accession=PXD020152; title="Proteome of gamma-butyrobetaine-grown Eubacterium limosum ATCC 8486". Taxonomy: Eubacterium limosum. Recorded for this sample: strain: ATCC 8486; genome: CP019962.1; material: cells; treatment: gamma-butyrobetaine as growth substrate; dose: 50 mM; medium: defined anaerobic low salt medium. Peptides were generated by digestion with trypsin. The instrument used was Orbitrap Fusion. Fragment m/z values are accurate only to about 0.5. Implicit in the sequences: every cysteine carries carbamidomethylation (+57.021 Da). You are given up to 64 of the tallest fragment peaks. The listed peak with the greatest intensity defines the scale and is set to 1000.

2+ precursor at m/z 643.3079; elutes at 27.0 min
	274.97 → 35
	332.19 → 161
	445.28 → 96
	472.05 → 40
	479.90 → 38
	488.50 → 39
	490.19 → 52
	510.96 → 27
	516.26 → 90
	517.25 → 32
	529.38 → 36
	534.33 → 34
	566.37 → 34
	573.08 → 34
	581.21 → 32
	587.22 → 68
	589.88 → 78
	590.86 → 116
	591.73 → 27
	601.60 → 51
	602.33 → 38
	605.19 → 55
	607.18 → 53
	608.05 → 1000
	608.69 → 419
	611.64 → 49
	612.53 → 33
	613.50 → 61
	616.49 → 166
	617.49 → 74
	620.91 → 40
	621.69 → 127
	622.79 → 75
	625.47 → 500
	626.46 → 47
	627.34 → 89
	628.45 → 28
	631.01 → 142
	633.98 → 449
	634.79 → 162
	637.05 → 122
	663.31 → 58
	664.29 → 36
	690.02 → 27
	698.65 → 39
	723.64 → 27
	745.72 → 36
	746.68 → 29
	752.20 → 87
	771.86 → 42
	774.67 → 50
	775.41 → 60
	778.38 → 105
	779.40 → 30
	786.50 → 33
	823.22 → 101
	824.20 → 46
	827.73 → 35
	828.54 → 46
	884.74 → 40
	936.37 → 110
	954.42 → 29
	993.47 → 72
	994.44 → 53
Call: EYGGTDFAINAK
Est. probability: 0.99
Other possibilities: none
Chemical formula: C57H84N14O20
Matched intensity: 27%
Cleavages seen: 6 of 11
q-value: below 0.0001
Precursor neutral mass: 1284.601 Da
Order not shown by the fragments: E1-Y2, G3-T5, N10-K12
Annotated peaks: {"y_3": 332.19, "y_4": 445.28, "b_5-H2O": 490.19, "y_5": 516.26, "y_5+i": 517.25, "b_6-H2O": 605.19, "precursor-H2O^2": 633.98, "y_6": 663.31, "b_7-H2O": 752.20, "y_7": 778.38, "y_7+i": 779.40, "b_8-H2O": 823.22, "b_8-H2O+i": 824.20, "y_9 or b_9-H2O": 936.37, "b_9": 954.42, "y_10": 993.47, "y_10+i": 994.44}